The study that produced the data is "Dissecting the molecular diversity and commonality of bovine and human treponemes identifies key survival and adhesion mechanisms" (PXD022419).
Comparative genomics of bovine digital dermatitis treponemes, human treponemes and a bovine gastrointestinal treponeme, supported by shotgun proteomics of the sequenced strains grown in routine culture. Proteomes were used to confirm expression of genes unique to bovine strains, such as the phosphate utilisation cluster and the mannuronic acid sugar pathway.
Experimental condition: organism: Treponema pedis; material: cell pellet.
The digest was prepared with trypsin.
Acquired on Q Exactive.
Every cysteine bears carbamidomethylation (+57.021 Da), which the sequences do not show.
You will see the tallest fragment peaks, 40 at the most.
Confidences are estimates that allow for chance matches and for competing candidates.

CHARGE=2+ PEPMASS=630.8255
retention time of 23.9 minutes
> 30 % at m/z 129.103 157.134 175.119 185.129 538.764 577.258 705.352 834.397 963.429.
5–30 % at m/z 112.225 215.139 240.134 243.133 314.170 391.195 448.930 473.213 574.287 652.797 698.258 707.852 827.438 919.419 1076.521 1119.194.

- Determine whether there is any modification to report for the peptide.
  The answer is no.

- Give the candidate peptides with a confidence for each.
  LALEEKGESER (99%)

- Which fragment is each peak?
  157.134 a2; 175.119 y1; 185.129 b2; 215.139 int(LE-CO); 243.133 int(LE); 314.170 int(ALE); 391.195 y3; 473.213 y8-H2O^2; 538.764 y9^2; 574.287 y10^2; 577.258 y5; 705.352 y6; 834.397 y7; 963.429 y8; 1076.521 y9